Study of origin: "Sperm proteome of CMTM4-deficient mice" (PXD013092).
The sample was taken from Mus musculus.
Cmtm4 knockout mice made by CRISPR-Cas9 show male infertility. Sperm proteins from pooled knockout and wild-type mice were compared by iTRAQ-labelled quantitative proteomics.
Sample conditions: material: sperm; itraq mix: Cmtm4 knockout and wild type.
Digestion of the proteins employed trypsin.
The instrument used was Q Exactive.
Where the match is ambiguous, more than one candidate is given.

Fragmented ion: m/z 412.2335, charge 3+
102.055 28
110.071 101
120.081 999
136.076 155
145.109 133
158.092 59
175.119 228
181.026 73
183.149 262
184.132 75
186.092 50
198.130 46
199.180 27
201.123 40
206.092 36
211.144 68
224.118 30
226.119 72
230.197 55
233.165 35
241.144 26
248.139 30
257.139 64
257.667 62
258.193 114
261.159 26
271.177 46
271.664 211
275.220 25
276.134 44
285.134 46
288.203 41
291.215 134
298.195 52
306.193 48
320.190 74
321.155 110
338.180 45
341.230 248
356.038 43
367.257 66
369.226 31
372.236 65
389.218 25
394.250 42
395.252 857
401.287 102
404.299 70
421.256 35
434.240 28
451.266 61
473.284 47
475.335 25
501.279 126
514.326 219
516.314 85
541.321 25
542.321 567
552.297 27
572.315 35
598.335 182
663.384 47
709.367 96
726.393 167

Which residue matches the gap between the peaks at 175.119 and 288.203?
The difference is 113.084, which corresponds to leucine or isoleucine (L/I), residue mass 113.084.

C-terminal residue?
R = arginine.

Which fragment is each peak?
175.12 is y_1, 288.20 is y_2, 401.29 is y_3, 516.31 is y_4, 663.38 is y_5, 258.19 is b_1, 372.24 is b_2, 501.28 is b_3, 572.32 is b_4, 158.09 is y_1-NH3, 271.18 is y_2-NH3, 230.20 is a_1, 473.28 is a_3, 102.06 is imm(E), 120.08 is imm(F), 145.11 is intact tag

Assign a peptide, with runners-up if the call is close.
#1 [iTRAQ4plex]-INEAFDLLR (confidence 0.99)